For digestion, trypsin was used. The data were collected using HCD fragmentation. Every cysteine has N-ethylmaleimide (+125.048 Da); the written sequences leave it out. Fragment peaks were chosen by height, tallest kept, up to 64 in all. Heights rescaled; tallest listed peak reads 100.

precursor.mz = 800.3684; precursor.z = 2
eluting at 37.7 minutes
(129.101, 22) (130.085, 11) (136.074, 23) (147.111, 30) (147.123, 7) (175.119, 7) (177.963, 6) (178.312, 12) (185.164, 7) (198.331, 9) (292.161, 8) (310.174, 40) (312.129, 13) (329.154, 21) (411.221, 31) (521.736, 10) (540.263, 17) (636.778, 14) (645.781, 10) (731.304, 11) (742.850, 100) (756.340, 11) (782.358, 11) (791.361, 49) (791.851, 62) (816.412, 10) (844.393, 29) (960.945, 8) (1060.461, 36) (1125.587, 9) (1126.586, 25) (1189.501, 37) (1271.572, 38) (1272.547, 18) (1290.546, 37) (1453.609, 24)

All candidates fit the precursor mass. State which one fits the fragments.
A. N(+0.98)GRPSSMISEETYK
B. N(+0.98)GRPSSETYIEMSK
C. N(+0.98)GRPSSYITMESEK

Answer: A

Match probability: 99%
Assignments: 129.101 (y1-H2O+) | 130.085 (y1-NH3+) | 136.074 (Y immonium) | 147.111 (y1+) | 292.161 (y2-H2O+) | 310.174 (y2+) | 312.129 (b3-NH3+) | 329.154 (b3+) | 411.221 (y3+) | 521.736 (b10-H2O++) | 540.263 (y4+) | 636.778 (b12-H2O++) | 645.781 (b12++) | 731.304 (b7+) | 742.850 (y13++) | 756.340 (y6+) | 791.361 (p-H2O++) | 791.851 (p-NH3++) | 844.393 (b8+) | 1060.461 (b10+) | 1189.501 (b11+) | 1271.572 (y11+) | 1272.547 (b12-H2O+) | 1290.546 (b12+) | 1453.609 (b13+)